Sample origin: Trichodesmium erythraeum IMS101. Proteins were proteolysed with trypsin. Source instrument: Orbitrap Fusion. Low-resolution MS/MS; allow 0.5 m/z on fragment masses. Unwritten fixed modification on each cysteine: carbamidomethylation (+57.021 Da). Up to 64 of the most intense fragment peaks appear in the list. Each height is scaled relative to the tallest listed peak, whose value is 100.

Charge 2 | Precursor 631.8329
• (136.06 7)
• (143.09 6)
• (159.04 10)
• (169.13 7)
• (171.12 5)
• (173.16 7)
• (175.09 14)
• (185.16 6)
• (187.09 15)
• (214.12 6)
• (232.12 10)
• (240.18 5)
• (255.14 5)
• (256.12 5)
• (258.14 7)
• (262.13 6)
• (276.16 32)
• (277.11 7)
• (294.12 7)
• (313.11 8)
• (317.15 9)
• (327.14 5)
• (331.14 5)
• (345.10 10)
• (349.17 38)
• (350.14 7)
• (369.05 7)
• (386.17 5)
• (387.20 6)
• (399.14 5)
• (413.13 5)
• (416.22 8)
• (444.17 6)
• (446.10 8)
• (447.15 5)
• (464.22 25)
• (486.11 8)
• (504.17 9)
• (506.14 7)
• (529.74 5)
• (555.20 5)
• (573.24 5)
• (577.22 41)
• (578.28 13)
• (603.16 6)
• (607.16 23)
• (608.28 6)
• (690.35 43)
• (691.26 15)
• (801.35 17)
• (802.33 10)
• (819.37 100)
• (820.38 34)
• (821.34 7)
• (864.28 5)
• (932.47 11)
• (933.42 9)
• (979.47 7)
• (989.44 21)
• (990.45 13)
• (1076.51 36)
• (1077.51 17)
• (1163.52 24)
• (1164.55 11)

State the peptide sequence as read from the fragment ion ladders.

The neutral mass calculated from the precursor m/z 631.8329 and charge 2+ is 1261.651 Da.

y ladder from the C-terminus, baseline water + proton = 19.018:
y1 175.09: +156.07 = R
y2 262.13: +87.04 = S
y3 349.17: +87.04 = S
y4 464.22: +115.05 = D
y5 577.22: +113.00 = L/I
y6 690.35: +113.13 = L/I
y7 819.37: +129.02 = E
y8 932.47: +113.10 = L/I
y9 989.44: +56.97 = G
y10 1076.51: +87.07 = S
y11 1163.52: +87.01 = S
How far from the last y ion to MH+? 99.14 = V

b ions, from the N-terminus, starting at a proton (1.007):
b 187.09: +186.08 = a gap that could be W, or A + D, or E + G, or S + V
b 444.17: +257.08 = a gap that could be A + W, or C(+57.02) + P, or E + K/Q, or R + T
b 573.24: +129.07 = E

Match: VSSGIELLDSSR, calculated mass 1261.651 Da. The masses do not tell L from I, so that choice is not read from the ladders.

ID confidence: 99%
Assignments: y7+ at 819.37, y6+ at 690.35, y5+ at 577.22, y3+ at 349.17, y10+ at 1076.51, y7+ isotope at 820.38, y4+ at 464.22, y11+ at 1163.52, y9+ at 989.44, y10+ isotope at 1077.51, y7-H2O+ at 801.35, b2+ at 187.09, y6+ isotope at 691.26, y1+ at 175.09, y5+ isotope at 578.28, y9+ isotope at 990.45, y8+ at 932.47, y11+ isotope at 1164.55, a2+ at 159.04, a5+ at 416.22, y4-H2O+ at 446.10, b4-H2O+ at 313.11, b2-H2O+ at 169.13, y3+ isotope at 350.14, b5+ at 444.17, y2+ at 262.13, b6-H2O+ at 555.20, b3-H2O+ at 256.12, b6+ at 573.24